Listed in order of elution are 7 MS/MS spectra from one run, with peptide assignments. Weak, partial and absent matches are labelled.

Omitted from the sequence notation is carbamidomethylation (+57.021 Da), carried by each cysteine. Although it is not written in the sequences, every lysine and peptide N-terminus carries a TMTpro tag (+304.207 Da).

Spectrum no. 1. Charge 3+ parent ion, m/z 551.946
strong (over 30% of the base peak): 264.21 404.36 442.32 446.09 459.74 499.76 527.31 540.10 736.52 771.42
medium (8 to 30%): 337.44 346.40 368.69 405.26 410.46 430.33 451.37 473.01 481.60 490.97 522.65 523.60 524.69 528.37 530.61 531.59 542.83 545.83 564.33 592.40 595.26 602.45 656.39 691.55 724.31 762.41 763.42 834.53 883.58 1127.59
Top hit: VFGQM[+15.9949]DEPPGTR
How sure: almost certain
Mods: oxidation on M5
Elemental formula: C65[13C]7H113N17[15N]2O23S
Neutral mass: 1652.816 Da
Matched peaks: y4 430.33, y5 527.31, y5 2+ 264.21, y6 656.39, y7 771.42, y8 2+ 459.74, b1 404.36, b4 736.52, b5 883.58, b5 2+ 442.32, b6 2+ 499.76, b7 1127.59, b7 2+ 564.33, b6-H2O 2+ 490.97, b1 13C 405.26, y5 13C 528.37

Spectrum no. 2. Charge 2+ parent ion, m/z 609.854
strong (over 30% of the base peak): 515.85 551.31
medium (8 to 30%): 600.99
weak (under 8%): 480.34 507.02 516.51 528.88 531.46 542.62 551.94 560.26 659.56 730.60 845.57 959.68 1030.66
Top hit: LLQADNAAV
How sure: highly likely
Mods: only the fixed ones
Elemental formula: C47[13C]7H92N12[15N]2O17
Neutral mass: 1217.693 Da
Matched peaks: b2 531.46, b3 659.56, b4 730.60, b5 845.57, b7 1030.66, prec-H2O 2+ 600.99

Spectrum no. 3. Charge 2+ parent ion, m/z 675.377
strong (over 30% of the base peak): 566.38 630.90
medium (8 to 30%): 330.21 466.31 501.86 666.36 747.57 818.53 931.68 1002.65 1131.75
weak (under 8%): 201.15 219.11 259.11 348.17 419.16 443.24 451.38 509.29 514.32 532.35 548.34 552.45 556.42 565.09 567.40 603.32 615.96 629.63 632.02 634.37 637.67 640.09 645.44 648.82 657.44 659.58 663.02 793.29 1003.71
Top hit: IETVALAEEA
How sure: almost certain
Mods: only the fixed ones
Elemental formula: C53[13C]7H101N11[15N]2O21
Neutral mass: 1348.739 Da
Matched peaks: y2 219.11, y3 348.17, y4 419.16, y5 532.35, y6 603.32, b4 747.57, b5 818.53, b6 931.68, b7 1002.65, b8 1131.75, y2-H2O 201.15, y3-H2O 330.21, y5-H2O 514.32, prec-H2O 2+ 666.36, b7 13C 1003.71

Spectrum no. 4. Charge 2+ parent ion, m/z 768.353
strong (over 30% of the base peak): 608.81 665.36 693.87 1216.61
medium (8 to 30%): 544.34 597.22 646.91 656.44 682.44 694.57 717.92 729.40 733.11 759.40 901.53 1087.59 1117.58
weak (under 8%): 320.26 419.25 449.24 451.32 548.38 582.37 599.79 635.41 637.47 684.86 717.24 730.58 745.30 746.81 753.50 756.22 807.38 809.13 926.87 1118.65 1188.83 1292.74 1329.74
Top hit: NYFGDGEELGM
How sure: almost certain
Mods: only the fixed ones
Elemental formula: C61[13C]7H99N13[15N]2O23S
Neutral mass: 1534.691 Da
Matched peaks: y3 320.26, y4 449.24, y6 635.41, y8 807.38, y10 1117.58, b1 419.25, b2 582.37, b3 729.40, b5 901.53, b7 1087.59, b8 1216.61, b9 1329.74, prec-H2O 2+ 759.40, b3 13C 730.58, y10 13C 1118.65

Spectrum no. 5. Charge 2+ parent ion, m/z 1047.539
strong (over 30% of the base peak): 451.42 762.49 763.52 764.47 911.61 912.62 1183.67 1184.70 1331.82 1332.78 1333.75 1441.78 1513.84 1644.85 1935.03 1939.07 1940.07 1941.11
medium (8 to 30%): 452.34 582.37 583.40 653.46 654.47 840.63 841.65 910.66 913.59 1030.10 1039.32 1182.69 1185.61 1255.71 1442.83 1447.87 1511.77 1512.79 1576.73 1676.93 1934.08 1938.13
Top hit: DVENGTFDAWAMK picked at isotope +2
How sure: more likely than not
Neutral mass: 2093.063 Da (M+2 peak)
Matched peaks: y1 451.42, y2 582.37, y3 653.46, y5 910.66, b4 762.49, b8 1182.69, y8-H2O 1255.71

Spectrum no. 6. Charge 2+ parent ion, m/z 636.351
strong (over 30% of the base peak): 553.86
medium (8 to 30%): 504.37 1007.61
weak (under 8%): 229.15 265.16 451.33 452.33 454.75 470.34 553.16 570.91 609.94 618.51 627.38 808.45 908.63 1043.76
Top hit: AAFAQDVVF
How sure: highly likely
Mods: only the fixed ones
Elemental formula: C54[13C]7H91N11[15N]2O16
Neutral mass: 1270.687 Da
Matched peaks: y2 265.16, b6 908.63, b7 1007.61, prec-H2O 2+ 627.38

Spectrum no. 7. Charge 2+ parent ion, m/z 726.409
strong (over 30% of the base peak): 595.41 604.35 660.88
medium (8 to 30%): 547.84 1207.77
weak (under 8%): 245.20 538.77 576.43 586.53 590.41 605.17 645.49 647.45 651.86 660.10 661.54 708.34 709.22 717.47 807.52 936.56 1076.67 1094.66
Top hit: SLAACEGTILL
How sure: highly likely
Mods: only the fixed ones
Elemental formula: C57[13C]7H111N13[15N]2O20S
Neutral mass: 1450.803 Da
Matched peaks: y2 245.20, y6 645.49, b3 576.43, b4 647.45, b5 807.52, b6 936.56, b8 1094.66, b8 2+ 547.84, b9 1207.77, b8-H2O 1076.67

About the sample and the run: In terms of species, the sample is from Streptomyces venezuelae. The study asks how the response regulator MtrA controls development in Streptomyces venezuelae, whose deletion mutant is bald on R2YE but sporulates on MYM agar. Wild-type and mtrA deletion strains were grown on MYM or R2YE (without glucose) agar and compared by TMT-multiplexed proteomics. Conditions of this sample: strain: NRRL B-65442; material: mycelium from agar colonies; time: 5 days; mixed channels: wild type and mtrA deletion, each on MYM agar and R2YE agar; genome: NZ_CP018074.1. Proteolysis: trypsin. Fragmentation by CID; spectra measured on Orbitrap Eclipse. Fragment tolerance: 0.5 m/z.